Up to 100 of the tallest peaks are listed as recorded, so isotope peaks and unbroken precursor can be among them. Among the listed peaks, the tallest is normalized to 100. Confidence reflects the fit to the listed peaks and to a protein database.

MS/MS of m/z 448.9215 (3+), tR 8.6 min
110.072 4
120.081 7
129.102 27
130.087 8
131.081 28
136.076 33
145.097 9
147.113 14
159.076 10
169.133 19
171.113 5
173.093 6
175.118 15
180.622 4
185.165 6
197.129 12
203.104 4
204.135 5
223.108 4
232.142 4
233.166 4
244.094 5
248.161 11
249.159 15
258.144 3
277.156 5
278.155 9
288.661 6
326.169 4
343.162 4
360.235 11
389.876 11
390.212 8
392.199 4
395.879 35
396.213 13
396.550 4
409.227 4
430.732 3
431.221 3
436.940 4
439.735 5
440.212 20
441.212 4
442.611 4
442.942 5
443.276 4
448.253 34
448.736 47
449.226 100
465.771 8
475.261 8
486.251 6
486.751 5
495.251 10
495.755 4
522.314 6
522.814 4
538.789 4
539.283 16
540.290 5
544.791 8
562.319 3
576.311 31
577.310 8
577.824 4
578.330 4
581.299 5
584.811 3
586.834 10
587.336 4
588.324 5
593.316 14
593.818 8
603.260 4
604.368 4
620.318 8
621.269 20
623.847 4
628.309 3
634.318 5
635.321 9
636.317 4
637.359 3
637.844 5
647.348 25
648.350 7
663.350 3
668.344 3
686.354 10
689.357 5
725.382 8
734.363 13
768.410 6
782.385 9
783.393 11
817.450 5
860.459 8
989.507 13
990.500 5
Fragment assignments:
y1 175.118
y5 689.357
y6 817.450
y6^2+ 409.227
y7^2+ 465.771
y8^2+ 522.314
y9^2+ 586.834
y10^2+ 637.359
b2 173.093
y9-H2O^2+ 577.824
b7-NH3 768.410
a2 145.097
y8^2+ isotope 522.814
y9-H2O^2+ isotope 578.330
y9^2+ isotope 587.336
Hits:
1. ATEIIKEQEKR | 90%
Chemical formula: C57H101N17O20 | Calculated monoisotopic mass: 1343.7409 Da | Error: +1.3 ppm | Matched intensity: 9% | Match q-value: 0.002 | Protein: Aminopeptidase N (Celly_0857, F0RD02) | Organism: Cellulophaga lytica
Probable co-eluting peptide: SAPVENVATDGKR/3 at m/z 448.57, with b2 159.076, y3 360.235, y4 475.261, y5 576.311, y6 647.348, y8 860.459

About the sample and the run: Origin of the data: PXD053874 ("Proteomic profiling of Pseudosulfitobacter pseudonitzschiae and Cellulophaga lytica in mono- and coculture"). Species listed for the study: Cellulophaga lytica and Pseudosulfitobacter pseudonitzschiae. Conditions of this sample: material: cells from agar colonies; medium: RMAR agar (1.2% agar). Proteins were subjected to digestion with trypsin. For these measurements the instrument was Orbitrap Exploris 480 and fragmentation was done by HCD.